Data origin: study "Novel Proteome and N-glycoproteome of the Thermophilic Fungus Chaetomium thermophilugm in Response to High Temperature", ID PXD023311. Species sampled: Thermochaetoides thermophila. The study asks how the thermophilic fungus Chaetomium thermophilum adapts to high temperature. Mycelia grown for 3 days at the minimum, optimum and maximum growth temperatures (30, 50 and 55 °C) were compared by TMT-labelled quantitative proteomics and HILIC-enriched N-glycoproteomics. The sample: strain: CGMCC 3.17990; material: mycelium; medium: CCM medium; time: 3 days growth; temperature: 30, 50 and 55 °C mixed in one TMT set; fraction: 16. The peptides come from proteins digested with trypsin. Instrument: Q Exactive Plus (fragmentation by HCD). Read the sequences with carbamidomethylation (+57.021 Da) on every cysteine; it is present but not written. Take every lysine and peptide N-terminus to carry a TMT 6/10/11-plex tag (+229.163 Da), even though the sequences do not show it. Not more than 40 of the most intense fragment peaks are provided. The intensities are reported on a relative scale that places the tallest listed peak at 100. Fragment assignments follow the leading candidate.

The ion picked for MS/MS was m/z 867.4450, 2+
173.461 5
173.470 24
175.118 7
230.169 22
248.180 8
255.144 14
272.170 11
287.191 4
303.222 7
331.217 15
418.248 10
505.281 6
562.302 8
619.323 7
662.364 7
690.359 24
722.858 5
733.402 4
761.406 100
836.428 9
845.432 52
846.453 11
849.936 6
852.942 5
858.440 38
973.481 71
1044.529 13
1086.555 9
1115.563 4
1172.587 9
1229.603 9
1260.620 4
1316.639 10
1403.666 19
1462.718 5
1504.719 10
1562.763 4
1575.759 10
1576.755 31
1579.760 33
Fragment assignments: 973.481 = b9 | 858.440 = b8 | 690.359 = b6 | 230.169 = intact tag | 1403.666 = y15 | 331.217 = b1 | 255.144 = y2-NH3 | 1044.529 = y10 | 272.170 = y2 | 1316.639 = y14 | 418.248 = b2 | 1172.587 = y12 | 1229.603 = y13 | 1086.555 = b10 | 562.302 = b4 | 662.364 = a6 | 619.323 = b5 | 303.222 = a1 | 175.118 = y1 | 505.281 = b3 | 1462.718 = b14 | 1115.563 = y11 | 1260.620 = b12
Best match: TSSGGAAPDLSSTTPR
Certainty: 99%
Chemical formula: C68[13C]4H121N20[15N]O28 | Calculated monoisotopic mass: 1732.8794 Da | Error: -2.3 ppm | Matched intensity: 51% | Cleavages seen: 12 of 15 | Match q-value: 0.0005